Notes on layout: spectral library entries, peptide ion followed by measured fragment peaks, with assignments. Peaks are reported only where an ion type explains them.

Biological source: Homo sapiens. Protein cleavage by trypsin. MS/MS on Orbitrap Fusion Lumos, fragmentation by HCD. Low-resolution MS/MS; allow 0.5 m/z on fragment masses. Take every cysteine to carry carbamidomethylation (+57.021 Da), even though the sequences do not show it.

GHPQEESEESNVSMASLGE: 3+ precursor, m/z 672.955
130.01 : 33 [y(1)-H2O]
148.07 : 64 [y(1)]
187.08 : 33 [y(2)-H2O]
195.07 : 20 [b(2)]
205.06 : 100 [y(2)]
318.10 : 17 [y(3)]
512.29 : 14 [b(9)²⁺]
603.75 : 18 [b(11)-H2O²⁺]
613.03 : 23 [b(11)²⁺]
662.31 : 33 [b(12)²⁺]
894.32 : 18 [b(8)]
1023.38 : 15 [b(9)]
1092.37 : 13 [b(10)-H2O]
1224.37 : 22 [b(11)]
Estimated probability: 99%